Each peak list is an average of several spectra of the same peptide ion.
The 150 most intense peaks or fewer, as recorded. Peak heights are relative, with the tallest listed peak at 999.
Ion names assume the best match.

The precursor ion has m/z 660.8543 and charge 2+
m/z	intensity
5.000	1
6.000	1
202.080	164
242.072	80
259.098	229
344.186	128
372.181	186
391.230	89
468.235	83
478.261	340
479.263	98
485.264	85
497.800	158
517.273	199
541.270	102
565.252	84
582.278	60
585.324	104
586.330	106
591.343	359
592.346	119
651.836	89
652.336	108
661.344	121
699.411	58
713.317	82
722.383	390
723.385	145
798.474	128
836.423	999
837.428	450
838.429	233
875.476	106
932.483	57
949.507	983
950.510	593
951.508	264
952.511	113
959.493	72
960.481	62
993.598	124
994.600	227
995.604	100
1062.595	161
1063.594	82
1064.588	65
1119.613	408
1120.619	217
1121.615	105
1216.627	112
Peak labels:
ion	m/z
y3 +LMK	391.230
y4 +S	478.261
y5 +L	591.343
y6 +M	722.383
y7 +N	836.423
y8 +L	949.507
y9 +L	1062.595
y10 +G	1119.613
b2 +NS	202.080
b3 +G	259.098
b4 +L	372.181
b5 +L	485.264
y8-NH3	932.483
b3-NH3	242.072
b5-NH3	468.235
b6-NH3	582.278
b7-NH3	713.317
a4	344.186
precursor-H2O²⁺	651.836
precursor-NH3²⁺	652.336
y4+i	479.263
y5+i	592.346
y6+i	723.385
y7+i	837.428
y7+2i	838.429
y8+i	950.510
y8+2i	951.508
y8+3i	952.511
y9+i	1063.594
y9+2i	1064.588
y10+i	1120.619
y10+2i	1121.615
Rank 1: NSGLLNMLSLMK
Reliability: 0.99
Mods: none
Molecular formula: C56H101N15O17S2
Order not shown by the fragments: N1-S2, L10-K12

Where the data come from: The sample under study is from Zea mays. Which fragmentation method? CID.